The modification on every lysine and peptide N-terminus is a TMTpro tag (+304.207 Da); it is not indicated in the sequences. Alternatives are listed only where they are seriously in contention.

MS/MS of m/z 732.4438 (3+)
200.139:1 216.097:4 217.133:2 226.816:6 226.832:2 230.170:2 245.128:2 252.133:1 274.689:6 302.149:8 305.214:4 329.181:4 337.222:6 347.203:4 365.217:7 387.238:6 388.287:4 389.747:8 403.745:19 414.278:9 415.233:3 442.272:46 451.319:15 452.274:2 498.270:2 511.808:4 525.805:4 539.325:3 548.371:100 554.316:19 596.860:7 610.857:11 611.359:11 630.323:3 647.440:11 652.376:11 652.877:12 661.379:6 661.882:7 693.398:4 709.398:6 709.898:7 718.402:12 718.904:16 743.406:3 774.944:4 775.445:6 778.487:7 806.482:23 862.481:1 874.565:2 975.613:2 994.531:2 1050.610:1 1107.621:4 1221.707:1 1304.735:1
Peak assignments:
m/z 451.32: y1 +K
m/z 548.37: y2 +P
m/z 274.69: y2^2
m/z 647.44: y3 +V
m/z 874.57: y5 +NL
m/z 975.61: y6 +T
m/z 442.27: b1 +H
m/z 539.33: b2 +P
m/z 693.40: b4 +PG
m/z 347.20: b4^2
m/z 806.48: b5 +I
m/z 403.75: b5^2
m/z 452.27: b6^2 +P
m/z 1050.61: b7 +F
m/z 525.81: b7^2
m/z 1107.62: b8 +G
m/z 554.32: b8^2
m/z 610.86: b9^2 +I
m/z 661.38: b10^2 +T
m/z 718.40: b11^2 +N
m/z 774.94: b12^2 +L
m/z 652.38: b10-H2O^2
m/z 709.40: b11-H2O^2
m/z 414.28: a1
m/z 778.49: a5
m/z 216.10: TN internal
m/z 217.13: PF-CO internal
m/z 245.13: PF internal
m/z 252.13: PPG internal
m/z 302.15: PFG internal
m/z 329.18: ITN internal
m/z 365.22: PPGI internal
m/z 415.23: GIPF internal
m/z 630.32: PFGITN internal
m/z 305.21: cleaved tag
m/z 611.36: b9^2 iso1
m/z 652.88: b10-H2O^2 iso1
m/z 661.88: b10^2 iso1
m/z 709.90: b11-H2O^2 iso1
m/z 718.90: b11^2 iso1
m/z 775.45: b12^2 iso1
Best match: HPPGIPFGITNLVPK
Confidence: 0.99
Modifications: only the fixed ones
Formula: C92[13C]14H169N21[15N]4O24
Calculated monoisotopic mass: 2194.3123 Da
Explained intensity: 88%
Backbone bonds with an ion: 13 of 14
Organism: Bdellovibrio bacteriovorus

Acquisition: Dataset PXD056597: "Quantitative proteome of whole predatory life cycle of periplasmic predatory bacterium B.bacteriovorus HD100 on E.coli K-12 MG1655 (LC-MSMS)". Material from Bdellovibrio bacteriovorus HD100 was analysed. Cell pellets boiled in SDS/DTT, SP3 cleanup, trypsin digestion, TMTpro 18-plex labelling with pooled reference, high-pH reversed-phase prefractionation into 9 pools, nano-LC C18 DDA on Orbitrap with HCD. Conditions of this sample: strain: HD100 and K-12 MG1655; material: cell pellet; genotype: wild type; medium: Ca/HEPES buffer. Protease: trypsin. Run on Orbitrap Fusion Lumos.